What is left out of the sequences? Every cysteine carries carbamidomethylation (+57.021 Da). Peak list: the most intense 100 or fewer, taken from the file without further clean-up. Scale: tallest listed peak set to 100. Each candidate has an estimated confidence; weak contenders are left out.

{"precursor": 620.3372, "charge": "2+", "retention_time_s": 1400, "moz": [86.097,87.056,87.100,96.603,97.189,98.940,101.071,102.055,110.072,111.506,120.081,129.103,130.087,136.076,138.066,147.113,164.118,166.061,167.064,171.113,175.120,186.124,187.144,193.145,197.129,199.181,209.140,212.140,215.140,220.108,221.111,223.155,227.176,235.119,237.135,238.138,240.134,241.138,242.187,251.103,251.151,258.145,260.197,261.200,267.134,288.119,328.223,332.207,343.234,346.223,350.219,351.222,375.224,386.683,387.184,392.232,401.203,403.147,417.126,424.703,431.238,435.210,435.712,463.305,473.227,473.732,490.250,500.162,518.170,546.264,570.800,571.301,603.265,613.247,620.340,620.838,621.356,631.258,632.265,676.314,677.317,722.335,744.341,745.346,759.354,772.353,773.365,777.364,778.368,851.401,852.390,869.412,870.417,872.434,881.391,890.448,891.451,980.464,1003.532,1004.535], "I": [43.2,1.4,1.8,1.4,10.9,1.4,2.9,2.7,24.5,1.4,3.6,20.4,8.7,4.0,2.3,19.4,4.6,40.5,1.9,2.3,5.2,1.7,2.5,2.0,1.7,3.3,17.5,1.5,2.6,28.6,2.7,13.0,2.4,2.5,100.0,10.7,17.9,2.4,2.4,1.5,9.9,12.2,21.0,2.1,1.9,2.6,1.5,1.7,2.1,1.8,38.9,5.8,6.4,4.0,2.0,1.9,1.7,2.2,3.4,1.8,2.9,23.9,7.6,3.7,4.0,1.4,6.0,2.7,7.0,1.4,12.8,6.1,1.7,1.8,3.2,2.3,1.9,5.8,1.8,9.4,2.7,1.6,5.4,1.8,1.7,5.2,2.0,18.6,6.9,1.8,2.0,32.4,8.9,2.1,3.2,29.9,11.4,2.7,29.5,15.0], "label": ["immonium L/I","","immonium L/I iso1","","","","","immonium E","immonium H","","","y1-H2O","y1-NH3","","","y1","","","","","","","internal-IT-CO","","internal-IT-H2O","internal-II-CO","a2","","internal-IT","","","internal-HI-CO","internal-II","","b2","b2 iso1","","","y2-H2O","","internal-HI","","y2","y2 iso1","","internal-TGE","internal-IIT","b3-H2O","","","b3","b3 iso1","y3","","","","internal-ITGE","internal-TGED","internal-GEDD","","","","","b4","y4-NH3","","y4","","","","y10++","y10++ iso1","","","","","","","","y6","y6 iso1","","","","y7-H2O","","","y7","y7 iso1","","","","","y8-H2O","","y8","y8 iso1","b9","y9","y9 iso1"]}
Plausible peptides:
* VHIITGEDDLK: 99%
Modifications: none
Error: +7.4 ppm
Explained intensity: 64%
Bonds covered: 9 of 10
Order taken from the database: G6-E7

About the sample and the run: Protease for the digest: trypsin. Instrument for these spectra: Q Exactive HF.